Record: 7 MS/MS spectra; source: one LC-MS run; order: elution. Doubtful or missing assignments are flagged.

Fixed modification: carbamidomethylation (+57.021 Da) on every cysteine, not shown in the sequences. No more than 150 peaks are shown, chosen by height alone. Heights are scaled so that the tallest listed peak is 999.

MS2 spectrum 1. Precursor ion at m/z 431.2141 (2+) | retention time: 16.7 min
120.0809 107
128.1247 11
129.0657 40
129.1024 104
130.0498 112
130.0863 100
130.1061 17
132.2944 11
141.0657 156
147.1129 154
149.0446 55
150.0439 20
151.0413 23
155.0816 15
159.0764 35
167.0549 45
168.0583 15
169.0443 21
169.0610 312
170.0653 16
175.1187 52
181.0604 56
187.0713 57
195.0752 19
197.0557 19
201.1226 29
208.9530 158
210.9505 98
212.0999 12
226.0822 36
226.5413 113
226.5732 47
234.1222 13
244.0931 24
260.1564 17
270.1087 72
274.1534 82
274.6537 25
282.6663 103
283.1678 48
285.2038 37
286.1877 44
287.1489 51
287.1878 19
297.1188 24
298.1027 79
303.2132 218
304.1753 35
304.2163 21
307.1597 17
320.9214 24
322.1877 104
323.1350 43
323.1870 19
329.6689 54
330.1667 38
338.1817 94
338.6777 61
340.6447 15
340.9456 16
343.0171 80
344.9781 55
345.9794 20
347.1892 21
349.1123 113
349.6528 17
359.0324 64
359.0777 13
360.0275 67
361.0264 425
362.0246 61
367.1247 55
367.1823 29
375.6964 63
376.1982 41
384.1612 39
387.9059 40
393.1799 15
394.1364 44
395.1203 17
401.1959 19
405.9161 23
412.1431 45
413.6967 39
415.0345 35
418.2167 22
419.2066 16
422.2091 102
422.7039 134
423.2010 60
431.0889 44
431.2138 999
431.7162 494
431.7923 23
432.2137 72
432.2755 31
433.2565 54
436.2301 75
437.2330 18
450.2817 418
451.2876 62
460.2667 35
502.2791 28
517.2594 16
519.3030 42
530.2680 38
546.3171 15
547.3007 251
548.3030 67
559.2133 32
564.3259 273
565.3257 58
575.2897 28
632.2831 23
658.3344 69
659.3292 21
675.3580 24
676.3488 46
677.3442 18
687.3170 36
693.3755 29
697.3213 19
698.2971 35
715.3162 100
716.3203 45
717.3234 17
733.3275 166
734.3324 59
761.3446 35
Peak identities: 147.1129: y1 | 303.2132: y2 | 450.2817: y3 | 564.3259: y4 | 282.6663: y4^2 | 693.3755: y5 | 347.1892: y5^2 | 375.6964: y6^2 | 169.0610: b2 | 298.1027: b3 | 412.1431: b4 | 559.2133: b5 | 715.3162: b6 | 129.1024: y1-H2O | 130.0863: y1-NH3 | 285.2038: y2-H2O | 286.1877: y2-NH3 | 433.2565: y3-NH3 | 546.3171: y4-H2O | 547.3007: y4-NH3 | 274.1534: y4-NH3^2 | 675.3580: y5-H2O | 676.3488: y5-NH3 | 338.1817: y5-H2O^2 | 338.6777: y5-NH3^2 | 367.1823: y6-NH3^2 | 394.1364: b4-H2O | 395.1203: b4-NH3 | 698.2971: b6-NH3 | 349.6528: b6-NH3^2 | 141.0657: a2 | 270.1087: a3 | 687.3170: a6 | 422.2091: precursor-H2O^2 | 422.7039: precursor-NH3^2 | 431.2138: precursor^2 | 159.0764: int. GE-CO | 187.0713: int. GE | 226.0822: int. EN-H2O | 244.0931: int. EN | 304.1753: int. FR | 418.2167: int. NFR | 120.0809: immonium F | 130.1061: y1-H2O+i | 170.0653: b2+i | 274.6537: y4-NH3^2+i | 283.1678: y4^2+i | 287.1878: y2-NH3+i | 304.2163: y2+i | 376.1982: y6^2+i | 431.7162: precursor^2+i | 432.2137: precursor^2+2i | 451.2876: y3+i | 548.3030: y4-NH3+i | 565.3257: y4+i | 716.3203: b6+i | 717.3234: b6+2i
Best match: (-17.03)-QGENFRK
Certainty: 0.90
Matched intensity: 62%

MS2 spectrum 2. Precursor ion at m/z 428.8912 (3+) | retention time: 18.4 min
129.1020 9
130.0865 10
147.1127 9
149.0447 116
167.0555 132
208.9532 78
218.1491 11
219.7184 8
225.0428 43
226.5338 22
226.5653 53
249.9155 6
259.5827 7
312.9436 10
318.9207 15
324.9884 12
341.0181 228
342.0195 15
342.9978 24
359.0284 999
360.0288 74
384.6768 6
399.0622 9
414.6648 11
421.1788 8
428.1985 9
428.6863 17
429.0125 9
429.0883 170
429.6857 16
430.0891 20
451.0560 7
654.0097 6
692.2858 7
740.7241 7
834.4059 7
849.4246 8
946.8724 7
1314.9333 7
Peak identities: no ion series assigned
Best match: none found

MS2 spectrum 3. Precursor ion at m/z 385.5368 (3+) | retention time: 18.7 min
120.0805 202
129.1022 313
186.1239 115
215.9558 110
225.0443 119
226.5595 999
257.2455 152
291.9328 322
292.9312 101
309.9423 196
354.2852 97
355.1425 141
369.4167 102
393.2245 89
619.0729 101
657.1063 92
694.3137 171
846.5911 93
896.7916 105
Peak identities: 393.2245: y3 | 694.3137: y6 | 120.0805: immonium F
Best match: KFGKDADAFR
Certainty: 0.60
Close rivals: another sequence or form, 0.40

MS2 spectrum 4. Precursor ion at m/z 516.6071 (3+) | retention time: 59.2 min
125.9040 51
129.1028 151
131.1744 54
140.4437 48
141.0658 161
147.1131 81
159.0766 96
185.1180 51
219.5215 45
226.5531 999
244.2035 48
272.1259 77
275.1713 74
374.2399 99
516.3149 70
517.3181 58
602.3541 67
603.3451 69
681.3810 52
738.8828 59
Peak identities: 147.1131: y1 | 275.1713: y3 | 374.2399: y4 | 602.3541: y6 | 681.3810: y13^2 | 738.8828: y14^2 | 129.1028: y1-H2O | 159.0766: a2 | 272.1259: int. DGV
Best match: ADGVNFDKVIDVGAK
Certainty: 0.90
Matched intensity: 31%

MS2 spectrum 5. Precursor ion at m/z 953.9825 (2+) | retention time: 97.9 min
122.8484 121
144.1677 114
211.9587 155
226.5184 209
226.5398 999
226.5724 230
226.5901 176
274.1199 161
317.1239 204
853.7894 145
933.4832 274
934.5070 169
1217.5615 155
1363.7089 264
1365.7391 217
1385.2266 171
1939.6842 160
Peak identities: 933.4832: y8 | 1363.7089: y12 | 317.1239: b3
Best match: GVCINPSFVPMVSQMLK
Certainty: 0.60
Close rivals: another sequence or form, 0.40

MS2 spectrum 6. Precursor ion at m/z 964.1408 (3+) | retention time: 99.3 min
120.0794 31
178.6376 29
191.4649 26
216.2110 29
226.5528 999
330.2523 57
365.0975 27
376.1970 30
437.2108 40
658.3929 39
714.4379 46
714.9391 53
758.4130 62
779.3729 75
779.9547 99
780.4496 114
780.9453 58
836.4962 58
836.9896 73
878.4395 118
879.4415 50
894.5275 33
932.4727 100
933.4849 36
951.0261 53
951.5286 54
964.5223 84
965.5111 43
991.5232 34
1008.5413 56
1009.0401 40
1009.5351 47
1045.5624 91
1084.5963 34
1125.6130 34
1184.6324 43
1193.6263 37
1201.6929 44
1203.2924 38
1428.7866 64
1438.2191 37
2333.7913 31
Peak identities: no ion series assigned
Best match: none found

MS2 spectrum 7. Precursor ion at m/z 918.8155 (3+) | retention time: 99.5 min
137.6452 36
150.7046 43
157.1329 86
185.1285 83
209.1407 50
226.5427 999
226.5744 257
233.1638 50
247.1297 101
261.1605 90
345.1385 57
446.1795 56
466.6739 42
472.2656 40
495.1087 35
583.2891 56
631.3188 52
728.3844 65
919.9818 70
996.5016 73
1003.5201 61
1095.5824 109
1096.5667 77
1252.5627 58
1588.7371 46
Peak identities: no ion series assigned
Best match: no confident match

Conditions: The biological source of the sample is Fervidobacterium gondwanense DSM 13020. Experimental condition: strain: DSM 13020; genome: CP126501. Proteolytic enzyme: trypsin. Tandem mass spectra were obtained on Orbitrap Exploris 480.